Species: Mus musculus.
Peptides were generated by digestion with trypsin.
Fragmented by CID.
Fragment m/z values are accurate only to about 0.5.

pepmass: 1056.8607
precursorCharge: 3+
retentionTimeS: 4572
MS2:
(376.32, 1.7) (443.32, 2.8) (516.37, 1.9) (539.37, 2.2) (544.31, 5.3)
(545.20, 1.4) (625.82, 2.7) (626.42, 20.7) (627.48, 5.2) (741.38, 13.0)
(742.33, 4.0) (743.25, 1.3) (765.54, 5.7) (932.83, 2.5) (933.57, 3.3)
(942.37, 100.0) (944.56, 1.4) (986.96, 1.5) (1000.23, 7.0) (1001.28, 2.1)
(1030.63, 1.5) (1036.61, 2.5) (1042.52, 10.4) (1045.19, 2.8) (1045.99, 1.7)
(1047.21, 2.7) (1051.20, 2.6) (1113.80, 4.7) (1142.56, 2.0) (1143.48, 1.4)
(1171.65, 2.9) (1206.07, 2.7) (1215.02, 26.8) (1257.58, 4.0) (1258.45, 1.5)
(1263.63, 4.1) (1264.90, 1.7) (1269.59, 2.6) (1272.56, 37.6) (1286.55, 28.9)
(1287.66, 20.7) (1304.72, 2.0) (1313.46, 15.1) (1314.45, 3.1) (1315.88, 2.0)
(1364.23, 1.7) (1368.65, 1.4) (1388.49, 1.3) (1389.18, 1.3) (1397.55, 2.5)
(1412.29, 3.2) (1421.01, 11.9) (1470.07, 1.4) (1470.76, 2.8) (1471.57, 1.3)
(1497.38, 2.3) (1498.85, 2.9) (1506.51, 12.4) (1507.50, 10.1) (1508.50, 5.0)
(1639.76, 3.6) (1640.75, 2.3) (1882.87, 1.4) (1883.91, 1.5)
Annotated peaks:
539.37,y2 +YK[TMT6plex]
626.42,y3 +S
741.38,y4 +D
1639.76,y13
1882.87,y15 +SR
942.37,y15(2+)
1313.46,y22(2+)
1421.01,y24(2+) +NT
443.32,b2 +[TMT6plex]-VN
544.31,b3 +T
1042.52,b8
1171.65,b9 +E
1286.55,b10 +D
765.54,b12(2+) +SR
1113.80,b19(2+)
1215.02,b21(2+) +SD
1272.56,b22(2+) +D
1315.88,b23(2+) +S
1269.59,b10-17
545.20,b3 13C
627.48,y3 13C
742.33,y4 13C
1287.66,b10 13C
1640.75,y13 13C
1883.91,y15 13C
Proposed sequence: [TMT6plex]-VNTPGSQEEDSRPSSAQLLSDDSYK[TMT6plex]
ID confidence: firm, 99%
Modifications: a TMT 6/10/11-plex tag on the N-terminus and a TMT 6/10/11-plex tag on K25
Elemental formula: C127[13C]8H216N34[15N]2O51
Monoisotopic mass: 3167.5624 Da
Precursor mass error: -0.7 ppm
Bonds covered: 11 of 24
Source protein: 480-kDa ankyrinG (Ank3, W6PPR4)
Location: 2402-2426
Measured neutral mass: 3167.560 Da
Order taken from the database: P4-E8, S11-R12, P13-L19, S20-D21, Y24-K25